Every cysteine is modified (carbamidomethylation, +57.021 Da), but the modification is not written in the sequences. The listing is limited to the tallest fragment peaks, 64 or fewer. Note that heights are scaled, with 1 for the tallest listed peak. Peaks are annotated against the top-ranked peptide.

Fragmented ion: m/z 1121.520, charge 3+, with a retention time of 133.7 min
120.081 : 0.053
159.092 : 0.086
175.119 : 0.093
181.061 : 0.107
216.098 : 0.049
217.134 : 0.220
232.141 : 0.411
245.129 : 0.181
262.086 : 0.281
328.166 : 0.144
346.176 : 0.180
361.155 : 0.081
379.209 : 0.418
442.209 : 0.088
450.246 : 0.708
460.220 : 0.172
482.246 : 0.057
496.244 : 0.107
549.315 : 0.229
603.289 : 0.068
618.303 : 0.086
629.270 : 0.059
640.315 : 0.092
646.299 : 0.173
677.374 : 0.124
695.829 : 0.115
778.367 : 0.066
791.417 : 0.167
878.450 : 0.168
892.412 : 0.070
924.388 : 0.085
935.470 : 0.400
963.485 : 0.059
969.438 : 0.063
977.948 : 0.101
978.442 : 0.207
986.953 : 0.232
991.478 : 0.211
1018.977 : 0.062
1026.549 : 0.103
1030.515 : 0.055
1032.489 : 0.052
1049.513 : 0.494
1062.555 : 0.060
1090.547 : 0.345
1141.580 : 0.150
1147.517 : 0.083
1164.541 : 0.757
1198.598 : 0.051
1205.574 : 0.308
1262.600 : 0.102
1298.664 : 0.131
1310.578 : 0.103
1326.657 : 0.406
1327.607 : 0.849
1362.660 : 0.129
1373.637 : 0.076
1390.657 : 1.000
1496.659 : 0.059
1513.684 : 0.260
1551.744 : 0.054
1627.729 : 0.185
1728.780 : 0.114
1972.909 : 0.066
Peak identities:
ion	m/z
y1	175.119
y2	232.141
y3	379.209
y4	450.246
y5	549.315
y6	677.374
y7	791.417
y8	878.450
y9	935.470
y10	1049.513
y11	1164.541
y12	1327.607
y13	1513.684
y14	1627.729
y15	1728.780
y17	1972.909
y17^2	986.953
b2	262.086
b3	361.155
b6	778.367
b7	892.412
b8	991.478
b8^2	496.244
b9	1090.547
b10	1205.574
b10^2	603.289
b11	1262.600
b12	1390.657
b12^2	695.829
y10-NH3	1032.489
y11-NH3	1147.517
y12-NH3	1310.578
y13-NH3	1496.659
y17-H2O^2	977.948
y17-NH3^2	978.442
b9-CH4SO	1026.549
b10-CH4SO	1141.580
b11-CH4SO	1198.598
b12-CH4SO	1326.657
b12-NH3	1373.637
a8	963.485
a9	1062.555
a12	1362.660
TN internal	216.098
PF-CO internal	217.134
PF internal	245.129
PFT-H2O internal	328.166
PFT internal	346.176
PFTN internal	460.220
PFTNW internal	646.299
imm F	120.081
imm W	159.092
Candidates: {"NM[+15.9949]VNFRNVVDGQPFTNWYDNGSNQVAFGR": "99%"}
Share of listed intensity explained: 92% | Bond coverage: 24 of 28 | Order taken from the database: N1-M2, N4-R6, P13-F14

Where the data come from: Species of origin: Homo sapiens. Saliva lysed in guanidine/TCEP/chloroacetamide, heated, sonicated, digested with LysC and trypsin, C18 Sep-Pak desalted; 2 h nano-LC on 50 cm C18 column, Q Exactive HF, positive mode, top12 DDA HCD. Sample details: material: stimulated saliva; extract: LysC and trypsin digest; method: nano-LC C18 reversed phase, Q Exactive HF, top12 DDA HCD. The peptides come from proteins digested with trypsin. The data were collected using HCD fragmentation.